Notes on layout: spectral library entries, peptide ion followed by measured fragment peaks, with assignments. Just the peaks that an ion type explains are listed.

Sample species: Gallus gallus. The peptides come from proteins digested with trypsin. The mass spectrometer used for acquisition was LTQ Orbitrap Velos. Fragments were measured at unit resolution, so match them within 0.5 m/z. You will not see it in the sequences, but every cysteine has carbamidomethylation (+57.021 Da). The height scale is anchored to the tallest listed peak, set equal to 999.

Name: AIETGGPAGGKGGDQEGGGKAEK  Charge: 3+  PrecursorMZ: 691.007
276.3	34	y_2
566.9	77	y_12^2+
659.5	422	y_14^2+
713.6	61	b_16^2+
772.2	369	y_17^2+
800.9	333	y_18^2+
829.1	534	y_19^2+
879.6	733	y_20^2+
935.1	238	y_21-H2O^2+
944.2	999	y_21^2+
963.2	67	b_22^2+
1018.6	48	y_10
Certainty: secure

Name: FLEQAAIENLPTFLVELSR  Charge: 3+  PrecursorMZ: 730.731
233.3	31	a_2
262.3	85	y_2
375.5	78	y_3
390.5	42	b_3
504.3	390	y_4
505.4	73	y_4 13C
531.6	999	y_9^2+
565.6	687	b_10^2+
588.0	121	y_10^2+
589.4	90	b_5
603.5	353	y_5
604.5	101	y_5 13C
660.4	361	b_6
773.7	599	b_7
774.6	250	b_7 13C
794.8	352	b_14^2+
843.9	180	b_15^2+
863.6	174	y_7
901.4	159	y_16^2+
965.7	362	y_17^2+
1008.9	308	b_18^2+
1016.6	455	b_9
1017.5	194	b_9 13C
1043.6	236	y_9-H2O
1061.7	799	y_9
1062.7	407	y_9 13C
1111.7	36	b_10-H2O
1112.7	49	b_10-NH3
1113.7	32	b_10-NH3 13C
1129.7	429	b_10
1130.7	178	b_10 13C
Certainty: secure

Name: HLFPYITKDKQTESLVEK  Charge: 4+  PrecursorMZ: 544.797
223.3	72	a_2
251.3	211	b_2
258.3	75	y_2-H2O
276.4	69	y_2
375.4	98	y_3
380.4	150	b_3-H2O
381.5	55	b_3-H2O 13C
398.3	175	b_3
469.5	238	y_12^3+
495.3	191	b_4
575.4	304	y_5
594.0	531	y_15^3+
622.6	391	b_10^2+
642.7	384	y_16^3+
658.4	826	b_5
659.4	294	b_5 13C
703.6	999	y_12^2+
704.4	555	y_6
760.1	564	y_13^2+
771.5	203	b_6
772.5	126	b_6 13C
805.5	144	y_7
841.6	166	y_14^2+
890.3	203	y_15^2+
901.5	60	b_15^2+
916.5	52	y_8-NH3
933.4	42	y_8
Certainty: secure